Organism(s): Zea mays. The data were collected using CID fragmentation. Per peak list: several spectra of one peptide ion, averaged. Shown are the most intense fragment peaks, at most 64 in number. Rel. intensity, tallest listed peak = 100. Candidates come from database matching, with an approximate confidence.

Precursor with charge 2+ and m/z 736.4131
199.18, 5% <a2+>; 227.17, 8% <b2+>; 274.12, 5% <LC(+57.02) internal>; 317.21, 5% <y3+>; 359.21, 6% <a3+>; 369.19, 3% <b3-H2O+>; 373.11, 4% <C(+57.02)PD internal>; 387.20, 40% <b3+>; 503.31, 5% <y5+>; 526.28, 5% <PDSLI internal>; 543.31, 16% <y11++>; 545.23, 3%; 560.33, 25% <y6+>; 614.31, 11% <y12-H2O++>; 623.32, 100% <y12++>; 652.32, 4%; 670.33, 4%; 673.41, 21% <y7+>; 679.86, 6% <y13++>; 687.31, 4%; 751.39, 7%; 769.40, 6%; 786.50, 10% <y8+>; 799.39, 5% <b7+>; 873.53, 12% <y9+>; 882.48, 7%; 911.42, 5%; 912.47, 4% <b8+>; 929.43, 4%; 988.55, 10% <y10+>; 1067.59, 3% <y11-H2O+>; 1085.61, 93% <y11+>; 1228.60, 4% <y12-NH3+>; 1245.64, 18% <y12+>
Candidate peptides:
* ILC(+57.02)PDSLIGSVIGK, 99%
Cleavages seen: 10 of 13